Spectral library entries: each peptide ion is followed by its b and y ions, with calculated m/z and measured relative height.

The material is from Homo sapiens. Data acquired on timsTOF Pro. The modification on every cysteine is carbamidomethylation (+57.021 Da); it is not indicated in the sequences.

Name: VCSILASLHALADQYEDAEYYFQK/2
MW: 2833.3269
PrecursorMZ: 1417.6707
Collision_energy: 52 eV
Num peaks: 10
347.138 63 b_3
422.240 43 y_3
585.303 32 y_4
844.460 100 b_8
948.446 72 y_7
1052.556 47 b_10
1063.473 31 y_8
1165.640 29 b_11
1351.704 35 b_13
1355.579 13 y_10

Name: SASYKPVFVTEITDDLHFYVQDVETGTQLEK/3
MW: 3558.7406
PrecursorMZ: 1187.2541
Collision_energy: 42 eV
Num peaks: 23
389.239 32 y_3
409.172 40 b_4
517.298 13 y_4
537.267 93 b_5
618.346 13 y_5
675.367 15 y_6
776.415 61 y_7
828.909 13 y_14^2
897.439 31 y_15^2
952.475 51 b_17^2
953.981 33 y_16^2
1004.526 61 y_9
1026.010 51 b_18^2
1107.541 29 b_19^2
1119.553 32 y_10
1157.076 100 b_20^2
1240.595 48 y_21^2
1278.618 87 b_22^2
1328.152 45 b_23^2
1392.674 13 b_24^2
1509.743 28 y_13
1512.248 67 y_26^2
1522.232 31 b_27^2

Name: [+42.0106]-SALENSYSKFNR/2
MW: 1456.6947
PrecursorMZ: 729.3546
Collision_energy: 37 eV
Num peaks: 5
314.171 95 b_3
443.214 26 b_4
557.257 98 b_5
1015.496 100 y_8
1144.538 26 y_9

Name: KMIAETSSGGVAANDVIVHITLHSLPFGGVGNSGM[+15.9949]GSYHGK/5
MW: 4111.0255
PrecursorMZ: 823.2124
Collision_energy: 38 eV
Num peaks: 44
324.659 68 y_6^2
341.193 46 y_3
373.227 54 b_3
381.197 22 b_7^2
398.176 47 y_7^2
426.687 54 y_8^2
444.264 68 b_4
470.203 98 y_9^2
481.734 9 b_10^2
504.257 24 y_4
527.225 59 y_10^2
531.268 35 b_11^2
555.735 31 y_11^2
566.787 78 b_12^2
573.307 32 b_5
591.289 48 y_5
602.306 42 b_13^2
605.269 46 y_12^2
633.780 49 y_13^2
648.310 96 y_6
662.291 42 y_14^2
674.354 56 b_6
716.840 78 b_15^2
735.825 41 y_15^2
761.386 57 b_7
784.352 100 y_16^2
795.345 37 y_7
822.917 21 b_17^2
840.894 25 y_17^2
848.418 33 b_8
852.367 40 y_8
884.410 60 y_18^2
905.440 16 b_9
939.399 27 y_9
962.461 87 b_10
1053.442 9 y_10
1061.530 20 b_11
1104.588 24 b_22^2
1110.463 22 y_11
1132.567 39 b_12
1173.118 42 b_23^2
1185.076 31 y_23^2
1216.634 19 b_24^2
1234.611 36 y_24^2

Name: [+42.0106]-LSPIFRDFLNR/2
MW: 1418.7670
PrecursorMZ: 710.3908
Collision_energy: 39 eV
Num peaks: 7
243.134 24 b_2
340.187 100 b_3
453.271 21 b_4
600.339 56 b_5
820.442 67 y_6
967.511 9 y_7
1080.595 22 y_8

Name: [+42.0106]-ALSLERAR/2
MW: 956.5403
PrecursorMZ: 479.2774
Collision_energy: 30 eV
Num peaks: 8
246.156 90 y_2
314.171 66 b_3
402.257 87 y_3
427.255 61 b_4
531.300 100 y_4
712.399 42 b_6
731.416 45 y_6
783.436 74 b_7

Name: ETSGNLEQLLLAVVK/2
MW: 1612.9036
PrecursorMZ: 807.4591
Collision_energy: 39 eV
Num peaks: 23
246.181 40 y_2
318.130 23 b_3
345.250 84 y_3
375.151 51 b_4
416.287 100 y_4
489.194 49 b_5
529.371 70 y_5
602.278 46 b_6
642.455 97 y_6
731.321 45 b_7
755.539 67 y_7
859.379 21 b_8
883.598 73 y_8
972.463 22 b_9
1012.640 89 y_9
1085.547 28 b_10
1125.724 41 y_10
1198.631 27 b_11
1239.767 15 y_11
1269.668 6 b_12
1296.789 6 y_12
1368.737 19 b_13
1383.821 12 y_13

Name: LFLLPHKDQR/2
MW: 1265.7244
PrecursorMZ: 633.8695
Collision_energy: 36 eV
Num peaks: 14
261.160 29 b_2
303.178 42 y_2
374.244 35 b_3
418.204 3 y_3
487.328 16 b_4
546.299 28 y_4
683.358 20 y_5
780.411 100 y_6
849.535 7 b_7
893.495 18 y_7
964.561 14 b_8
1006.579 19 y_8
1092.620 3 b_9
1153.648 3 y_9

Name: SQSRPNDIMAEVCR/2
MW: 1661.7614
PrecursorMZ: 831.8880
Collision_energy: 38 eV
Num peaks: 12
434.218 66 y_3
459.231 100 b_4
634.298 51 y_5
765.338 32 y_6
785.354 28 b_7
878.422 58 y_7
898.438 45 b_8
993.449 51 y_8
1204.545 47 y_10
1229.558 47 b_11
1328.626 14 b_12
1488.657 70 b_13

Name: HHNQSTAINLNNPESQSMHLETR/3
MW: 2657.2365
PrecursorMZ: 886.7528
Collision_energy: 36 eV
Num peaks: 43
275.125 89 b_2
276.167 15 y_2
328.180 74 y_5^2
389.168 64 b_3
405.209 39 y_3
437.216 33 y_7^2
445.217 29 b_8^2
501.245 42 y_8^2
502.239 8 b_9^2
517.227 42 b_4
518.293 40 y_4
544.761 67 y_9^2
558.781 39 b_10^2
604.259 45 b_5
609.283 48 y_10^2
615.802 30 b_11^2
655.352 47 y_5
657.809 48 y_11^2
672.824 100 b_12^2
714.830 36 y_12^2
776.343 33 b_7
785.871 51 b_14^2
786.393 38 y_6
828.394 29 y_14^2
829.388 8 b_15^2
873.425 37 y_7
885.415 8 y_15^2
889.427 27 b_8
893.417 38 b_16^2
936.933 17 b_17^2
941.957 20 y_16^2
1001.483 17 y_8
1003.470 59 b_9
1028.000 31 y_18^2
1070.983 34 b_19^2
1088.515 18 y_9
1116.554 8 b_10
1127.525 19 b_20^2
1135.545 38 y_20^2
1192.046 25 b_21^2
1192.567 19 y_21^2
1314.611 18 y_11
1344.640 18 b_12

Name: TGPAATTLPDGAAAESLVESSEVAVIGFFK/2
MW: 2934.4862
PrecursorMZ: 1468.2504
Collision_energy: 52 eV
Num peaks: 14
398.203 38 b_5
441.250 38 y_3
498.271 56 y_4
499.251 35 b_6
600.299 31 b_7
611.355 76 y_5
710.424 49 y_6
713.383 100 b_8
781.461 38 y_7
925.463 14 b_10
1053.521 14 b_12
1124.558 14 b_13
1195.595 57 b_14
1324.638 36 b_15

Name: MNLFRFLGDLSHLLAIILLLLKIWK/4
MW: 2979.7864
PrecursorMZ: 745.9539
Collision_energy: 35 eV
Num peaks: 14
400.773 82 y_6^2
574.371 33 y_4
687.455 49 y_5
716.364 16 b_12^2
772.906 100 b_13^2
800.539 57 y_6
809.413 57 b_6
864.966 93 b_15^2
887.589 52 y_15^2
913.623 45 y_7
922.497 52 b_7
1034.592 39 b_18^2
1091.135 61 b_19^2
1207.629 12 b_10

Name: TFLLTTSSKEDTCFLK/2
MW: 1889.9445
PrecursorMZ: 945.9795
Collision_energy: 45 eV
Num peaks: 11
249.123 15 b_2
362.207 35 b_3
407.265 100 y_3
475.292 80 b_4
668.344 88 y_5
783.371 20 y_6
912.413 20 y_7
1127.540 35 y_9
1214.572 36 y_10
1315.620 68 y_11
1416.667 80 y_12